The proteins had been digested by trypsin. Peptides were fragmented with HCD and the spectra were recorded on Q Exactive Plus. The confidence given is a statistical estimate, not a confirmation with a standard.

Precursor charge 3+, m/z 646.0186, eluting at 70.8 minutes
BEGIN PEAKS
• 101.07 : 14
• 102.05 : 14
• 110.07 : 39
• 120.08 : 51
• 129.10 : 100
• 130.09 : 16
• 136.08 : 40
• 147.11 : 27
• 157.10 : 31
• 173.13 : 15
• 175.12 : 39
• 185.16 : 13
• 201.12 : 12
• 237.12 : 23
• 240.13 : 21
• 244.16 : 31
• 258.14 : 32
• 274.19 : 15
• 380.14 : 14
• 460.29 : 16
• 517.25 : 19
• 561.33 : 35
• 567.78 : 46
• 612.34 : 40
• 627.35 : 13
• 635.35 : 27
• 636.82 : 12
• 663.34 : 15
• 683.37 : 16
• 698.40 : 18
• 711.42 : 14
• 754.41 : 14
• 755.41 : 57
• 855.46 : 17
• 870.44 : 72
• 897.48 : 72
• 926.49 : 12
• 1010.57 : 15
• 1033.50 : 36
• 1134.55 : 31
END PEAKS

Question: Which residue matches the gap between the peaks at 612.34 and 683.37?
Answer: The spacing of 71.03 matches alanine (A), whose residue mass is 71.04.

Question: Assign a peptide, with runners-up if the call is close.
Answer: {"RLLNVDGELATAAPAAEPK": 0.99}

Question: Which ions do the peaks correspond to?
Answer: y(1) +K 147.11, y(2) +P 244.16, y(5)++ +AAE 258.14, y(6) +P 612.34, y(7) +A 683.37, y(8) +A 754.41, y(9) +T 855.46, y(10) +A 926.49, b(6) 711.42, b(8) +GE 897.48, b(9) +L 1010.57, b(12)++ +ATA 627.35, y(1)-H2O 129.10, y(1)-NH3 130.09, AAP internal 240.13, Imm-E 102.05

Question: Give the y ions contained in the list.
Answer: y1, y2, y5, y6, y7, y8, y9 and y10.